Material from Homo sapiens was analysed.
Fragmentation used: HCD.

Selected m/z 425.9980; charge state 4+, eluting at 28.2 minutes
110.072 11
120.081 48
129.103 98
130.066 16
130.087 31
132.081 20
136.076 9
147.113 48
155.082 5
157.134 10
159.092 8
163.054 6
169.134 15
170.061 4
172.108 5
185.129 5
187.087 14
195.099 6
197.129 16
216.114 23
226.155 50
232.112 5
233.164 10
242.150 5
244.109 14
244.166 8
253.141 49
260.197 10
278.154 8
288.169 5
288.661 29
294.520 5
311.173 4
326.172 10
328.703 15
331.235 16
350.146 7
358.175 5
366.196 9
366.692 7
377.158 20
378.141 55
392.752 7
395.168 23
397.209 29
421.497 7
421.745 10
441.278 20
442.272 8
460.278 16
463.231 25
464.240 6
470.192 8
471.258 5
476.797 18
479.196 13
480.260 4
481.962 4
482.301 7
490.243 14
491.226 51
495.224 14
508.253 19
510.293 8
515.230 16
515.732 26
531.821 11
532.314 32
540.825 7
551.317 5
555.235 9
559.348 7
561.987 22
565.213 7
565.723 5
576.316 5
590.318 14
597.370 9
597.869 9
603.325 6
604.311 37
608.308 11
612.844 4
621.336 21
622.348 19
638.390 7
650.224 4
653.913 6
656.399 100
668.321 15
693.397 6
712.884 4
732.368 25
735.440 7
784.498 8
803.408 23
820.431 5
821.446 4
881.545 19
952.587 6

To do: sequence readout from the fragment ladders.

The precursor at m/z 425.9980, charge 4+, has a neutral mass of 1699.963 Da.

From the C-terminus, the y series, with water plus one proton (19.018) as its origin:
y1 147.113: +128.095 = K
y2 260.197: +113.084 = L/I
y3 331.235: +71.038 = A
y4 460.278: +129.043 = E
y5 559.348: +99.070 = V
y6 656.399: +97.051 = P
y7 784.498: +128.099 = K
y8 881.545: +97.047 = P
y9 952.587: +71.042 = A
Whole peptide (MH+) minus the last y ion: 748.38 = a stretch of undetermined residues

Starting from a proton (1.007), the b series reads from the N-terminus:
b(n) 395.168: +394.161 = a stretch of undetermined residues
b(n) 508.253: +113.085 = L/I
b(n) 621.336: +113.083 = L/I
b(n) 820.431: +199.095 = tentatively A + Q, order unknown

Joining the ladders at b 621.336 and y 952.587: 128.05 = Q

Putting the steps together: <394.161>LLQAPKPVEALK. This is not a full sequence. L stands for leucine or isoleucine, which have the same mass.

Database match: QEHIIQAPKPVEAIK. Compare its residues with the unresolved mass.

394.161: QEH, 394.160 by calculation
The whole peptide comes to 1699.962 Da, against 1699.963 measured.

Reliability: very strong, 99%
Ions assigned: 110.07: imm H; 129.10: y1-H2O; 130.09: y1-NH3; 147.11: y1; 157.13: internal AI-CO; 169.13: internal PV-CO; 185.13: internal AI; 197.13: internal PV; 226.16: internal PK; 242.15: internal IQ; 260.20: y2; 294.52: y8^3; 311.17: b5^2; 326.17: internal PVE; 328.70: y6^2; 331.24: y3; 366.20: b6-H2O^2; 366.69: b6-NH3^2; 377.16: b3-H2O; 378.14: b3-NH3; 392.75: y7^2; 395.17: b3; 397.21: internal PVEA; 421.50: prec-H2O^4; 421.75: prec-NH3^4; 441.28: y8^2; 442.27: y4-H2O; 460.28: y4; 476.80: y9^2; 480.26: a4; 481.96: y13^3; 482.30: y13^3 13C; 490.24: b4-H2O; 491.23: b4-NH3; 508.25: b4; 510.29: internal PVEAI; 531.82: y10-H2O^2; 532.31: y10-NH3^2; 540.83: y10^2; 551.32: internal PKPVE; 559.35: y5; 597.37: y11^2; 597.87: y11^2 13C; 603.33: b5-H2O; 604.31: b5-NH3; 612.84: b11-NH3^2; 621.34: b5; 638.39: y6-H2O; 653.91: y12^2; 656.40: y6; 712.88: b13-NH3^2; 732.37: b6-NH3; 784.50: y7; 803.41: b7-NH3; 820.43: b7; 881.55: y8; 952.59: y9